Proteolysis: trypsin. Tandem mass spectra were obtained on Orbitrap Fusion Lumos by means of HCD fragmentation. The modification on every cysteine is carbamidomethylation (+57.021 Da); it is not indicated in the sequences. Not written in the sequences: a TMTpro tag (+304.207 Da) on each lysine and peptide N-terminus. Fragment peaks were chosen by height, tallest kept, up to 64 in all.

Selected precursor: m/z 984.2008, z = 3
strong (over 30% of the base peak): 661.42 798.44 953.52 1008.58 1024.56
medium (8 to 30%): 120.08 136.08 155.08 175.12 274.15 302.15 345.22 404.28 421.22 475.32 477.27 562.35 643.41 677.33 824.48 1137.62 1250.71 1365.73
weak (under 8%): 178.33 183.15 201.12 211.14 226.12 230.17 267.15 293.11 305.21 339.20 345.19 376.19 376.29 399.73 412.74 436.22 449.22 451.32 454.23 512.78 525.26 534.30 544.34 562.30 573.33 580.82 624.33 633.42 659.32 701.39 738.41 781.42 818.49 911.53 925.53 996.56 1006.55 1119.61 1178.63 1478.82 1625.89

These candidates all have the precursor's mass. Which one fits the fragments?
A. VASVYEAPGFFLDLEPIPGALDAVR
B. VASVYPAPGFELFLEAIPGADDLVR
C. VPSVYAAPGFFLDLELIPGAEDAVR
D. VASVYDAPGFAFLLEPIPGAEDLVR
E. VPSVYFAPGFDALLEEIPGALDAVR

It is A, VASVYEAPGFFLDLEPIPGALDAVR. Matches among the b and y ions: 21 for A, 6 for B, 3 for C, 7 for D and 8 for E.

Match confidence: 0.99
Ion assignments:
120.08: Imm-F
136.08: Imm-Y
155.08: int(PG)
175.12: y1
183.15: int(PI-CO)
211.14: int(PI)
226.12: int(APG)
293.11: int(YE)
302.15: int(PGF)
305.21: cleaved tag
339.20: int(IPGA)
345.22: y3
376.19: int(FLD)
376.29: a1
399.73: y8++
404.28: b1
449.22: int(PGFF)
454.23: int(PGALD)
475.32: b2
525.26: int(PGALDA)
544.34: b3-H2O
562.30: int(PGFFL)
562.35: b3
573.33: y5
633.42: a4
643.41: b4-H2O
661.42: b4
677.33: int(PGFFLD)
701.39: y7
781.42: y8-NH3
798.44: y8
824.48: b5
911.53: y9
925.53: a6
953.52: b6
996.56: a7
1006.55: b7-H2O
1008.58: y10
1024.56: b7
1119.61: y11-H2O
1137.62: y11
1178.63: b9
1250.71: y12
1365.73: y13
1478.82: y14
1625.89: y15